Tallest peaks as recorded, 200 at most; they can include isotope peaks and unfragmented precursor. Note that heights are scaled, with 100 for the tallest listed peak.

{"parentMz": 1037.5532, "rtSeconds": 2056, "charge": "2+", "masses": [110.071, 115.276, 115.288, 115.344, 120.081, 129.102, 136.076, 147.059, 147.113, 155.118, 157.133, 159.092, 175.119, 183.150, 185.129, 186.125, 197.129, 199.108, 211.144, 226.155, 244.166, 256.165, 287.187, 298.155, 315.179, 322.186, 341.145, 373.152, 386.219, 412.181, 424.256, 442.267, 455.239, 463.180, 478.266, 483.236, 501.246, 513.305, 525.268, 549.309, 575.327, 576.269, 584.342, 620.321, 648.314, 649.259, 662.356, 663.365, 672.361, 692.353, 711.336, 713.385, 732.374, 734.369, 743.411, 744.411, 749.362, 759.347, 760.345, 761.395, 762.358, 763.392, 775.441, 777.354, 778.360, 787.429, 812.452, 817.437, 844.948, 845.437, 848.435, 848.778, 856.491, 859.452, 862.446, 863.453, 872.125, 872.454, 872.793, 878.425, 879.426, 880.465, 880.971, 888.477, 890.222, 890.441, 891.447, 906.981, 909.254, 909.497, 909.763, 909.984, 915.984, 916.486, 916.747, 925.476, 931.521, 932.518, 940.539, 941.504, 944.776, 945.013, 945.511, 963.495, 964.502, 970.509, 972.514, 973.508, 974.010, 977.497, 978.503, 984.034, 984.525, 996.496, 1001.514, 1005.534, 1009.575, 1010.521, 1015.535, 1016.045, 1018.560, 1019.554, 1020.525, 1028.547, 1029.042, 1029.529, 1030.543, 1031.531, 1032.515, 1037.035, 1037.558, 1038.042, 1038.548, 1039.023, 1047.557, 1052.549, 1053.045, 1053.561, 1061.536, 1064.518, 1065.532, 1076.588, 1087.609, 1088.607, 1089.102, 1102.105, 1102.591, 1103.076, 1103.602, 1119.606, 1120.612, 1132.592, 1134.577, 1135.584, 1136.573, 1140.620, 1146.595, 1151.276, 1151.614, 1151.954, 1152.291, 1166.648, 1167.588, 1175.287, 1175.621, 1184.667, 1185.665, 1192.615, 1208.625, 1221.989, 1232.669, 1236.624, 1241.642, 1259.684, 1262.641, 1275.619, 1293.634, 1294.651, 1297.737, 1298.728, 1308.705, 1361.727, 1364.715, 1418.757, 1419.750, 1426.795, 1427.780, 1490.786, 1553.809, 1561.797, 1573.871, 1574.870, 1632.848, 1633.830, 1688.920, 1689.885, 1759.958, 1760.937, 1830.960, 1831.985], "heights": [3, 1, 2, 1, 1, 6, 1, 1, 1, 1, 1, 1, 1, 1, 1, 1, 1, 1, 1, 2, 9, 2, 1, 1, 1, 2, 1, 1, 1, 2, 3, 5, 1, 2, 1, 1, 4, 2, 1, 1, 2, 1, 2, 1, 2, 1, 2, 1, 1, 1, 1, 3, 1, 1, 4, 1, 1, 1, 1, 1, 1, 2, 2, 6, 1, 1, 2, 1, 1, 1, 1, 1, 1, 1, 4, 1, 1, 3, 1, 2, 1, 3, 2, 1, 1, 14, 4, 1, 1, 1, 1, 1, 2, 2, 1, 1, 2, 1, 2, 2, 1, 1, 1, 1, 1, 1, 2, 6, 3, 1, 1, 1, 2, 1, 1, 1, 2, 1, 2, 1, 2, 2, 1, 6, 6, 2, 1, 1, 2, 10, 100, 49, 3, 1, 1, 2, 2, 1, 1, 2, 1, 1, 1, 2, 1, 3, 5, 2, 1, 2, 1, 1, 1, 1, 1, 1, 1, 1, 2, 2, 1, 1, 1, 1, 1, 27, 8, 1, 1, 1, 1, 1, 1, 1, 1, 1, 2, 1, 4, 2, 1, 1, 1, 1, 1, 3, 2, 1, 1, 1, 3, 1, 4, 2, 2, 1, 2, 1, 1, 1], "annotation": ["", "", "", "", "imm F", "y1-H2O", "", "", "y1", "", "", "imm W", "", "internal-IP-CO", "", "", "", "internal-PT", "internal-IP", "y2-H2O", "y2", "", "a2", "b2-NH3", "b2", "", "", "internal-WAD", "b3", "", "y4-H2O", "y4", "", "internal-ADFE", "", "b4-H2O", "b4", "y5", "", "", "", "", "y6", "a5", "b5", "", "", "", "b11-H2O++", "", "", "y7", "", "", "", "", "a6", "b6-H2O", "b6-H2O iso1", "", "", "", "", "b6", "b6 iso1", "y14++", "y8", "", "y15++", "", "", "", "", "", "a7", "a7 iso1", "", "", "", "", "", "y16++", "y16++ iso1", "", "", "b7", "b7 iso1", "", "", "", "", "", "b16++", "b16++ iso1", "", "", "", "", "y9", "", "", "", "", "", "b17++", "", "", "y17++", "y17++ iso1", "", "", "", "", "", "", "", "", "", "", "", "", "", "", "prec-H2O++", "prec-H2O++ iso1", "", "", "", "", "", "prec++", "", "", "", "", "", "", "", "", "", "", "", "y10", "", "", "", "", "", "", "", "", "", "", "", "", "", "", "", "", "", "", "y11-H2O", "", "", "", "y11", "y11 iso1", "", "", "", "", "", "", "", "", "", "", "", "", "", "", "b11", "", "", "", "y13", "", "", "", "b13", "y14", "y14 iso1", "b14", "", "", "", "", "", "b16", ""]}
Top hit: KWADFEIPFKVEAAPTPK
Confidence: very strong, 99%
Formula: C100H148N22O26 | Monoisotopic mass: 2073.0935 Da | Mass error: -0.8 ppm | Taxon: Akkermansia muciniphila | Observed mass: 2073.092 Da | Residues the ladder does not order: P15-T16

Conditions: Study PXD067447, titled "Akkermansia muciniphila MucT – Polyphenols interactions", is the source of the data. The sample is from Akkermansia muciniphila ATCC BAA-835. Sample conditions: strain: MucT (ATCC BAA-835); material: cells; medium: basal medium; treatment: vehicle control; time: 21 h. Digested with trypsin. Tandem mass spectra were obtained on Orbitrap Exploris 480 by means of HCD fragmentation.